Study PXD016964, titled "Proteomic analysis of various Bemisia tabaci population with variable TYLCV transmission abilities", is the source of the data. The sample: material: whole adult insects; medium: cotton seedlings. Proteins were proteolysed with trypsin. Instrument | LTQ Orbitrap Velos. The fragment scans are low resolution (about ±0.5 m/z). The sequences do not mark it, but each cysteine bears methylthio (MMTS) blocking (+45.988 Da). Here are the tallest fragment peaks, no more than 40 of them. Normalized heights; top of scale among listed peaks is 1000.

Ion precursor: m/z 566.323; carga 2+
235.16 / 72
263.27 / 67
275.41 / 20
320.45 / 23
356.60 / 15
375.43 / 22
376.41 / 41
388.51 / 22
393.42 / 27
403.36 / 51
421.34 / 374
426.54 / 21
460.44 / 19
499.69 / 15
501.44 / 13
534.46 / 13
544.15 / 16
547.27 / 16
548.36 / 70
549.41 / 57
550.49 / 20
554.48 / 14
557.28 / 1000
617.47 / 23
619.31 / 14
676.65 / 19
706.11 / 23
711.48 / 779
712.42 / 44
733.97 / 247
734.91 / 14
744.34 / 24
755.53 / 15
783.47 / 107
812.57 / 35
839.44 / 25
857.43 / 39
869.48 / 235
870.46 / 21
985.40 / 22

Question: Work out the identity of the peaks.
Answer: 388.51 = y3+ +IQK | 711.48 = y6+ +PLL | 812.57 = y7+ +T | 869.48 = y8+ +G | 263.27 = b2+ +DF | 421.34 = b4+ +GT | 744.34 = b7+ +PLL | 857.43 = b8+ +I | 985.40 = b9+ +Q | 403.36 = b4-H2O+ | 839.44 = b8-H2O+ | 235.16 = a2+ | 557.28 = precursor-H2O++ | 712.42 = y6+ 13C | 870.46 = y8+ 13C

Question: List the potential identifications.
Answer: DFGTPLLIQK
Confidence: 99%

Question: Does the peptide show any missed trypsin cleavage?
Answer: Zero missed sites.

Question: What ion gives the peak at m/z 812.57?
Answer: m/z 812.57 = y7+; the last 7 residues (TPLLIQK), charge 1+.

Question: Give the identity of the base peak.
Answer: Peak m/z 557.28 -> precursor-H2O++: the whole peptide after loss of water.